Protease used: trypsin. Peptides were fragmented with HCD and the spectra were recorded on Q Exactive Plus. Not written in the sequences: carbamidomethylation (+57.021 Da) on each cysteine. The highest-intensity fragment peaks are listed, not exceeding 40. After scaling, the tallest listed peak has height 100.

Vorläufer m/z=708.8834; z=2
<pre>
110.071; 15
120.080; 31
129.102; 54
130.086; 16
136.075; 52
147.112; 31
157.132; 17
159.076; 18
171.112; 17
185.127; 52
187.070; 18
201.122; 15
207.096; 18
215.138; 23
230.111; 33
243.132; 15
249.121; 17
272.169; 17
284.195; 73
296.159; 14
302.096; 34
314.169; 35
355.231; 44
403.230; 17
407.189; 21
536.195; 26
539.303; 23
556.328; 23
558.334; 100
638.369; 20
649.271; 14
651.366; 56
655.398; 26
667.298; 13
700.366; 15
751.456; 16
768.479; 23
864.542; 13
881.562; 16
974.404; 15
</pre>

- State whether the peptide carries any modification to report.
  Negative.

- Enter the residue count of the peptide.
  The peptide has 13 residues.

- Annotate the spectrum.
  272.17 y2+ +PR
556.33 y5+ +GAR
655.40 y6+ +V
768.48 y7+ +L
881.56 y8+ +L
558.33 y10++ +YA
651.37 y12++ +AD
187.07 b2+ +DA
302.10 b3+ +D
536.20 b5+ +YA
539.30 y5-NH3+
638.37 y6-NH3+
751.46 y7-NH3+
864.54 y8-NH3+
159.08 a2+
700.37 precursor-NH3++
157.13 internal AL-CO
185.13 internal AL
136.08 imm. Y

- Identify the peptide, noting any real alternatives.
  DADYALLVGARPR
Match probability: 99%

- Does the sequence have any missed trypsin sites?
  It has none.

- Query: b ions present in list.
  b2, b3 and b5.

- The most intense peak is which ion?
  The ion observed at m/z 558.334 is y10++. It represents the last 10 residues (YALLVGARPR), charge 2+.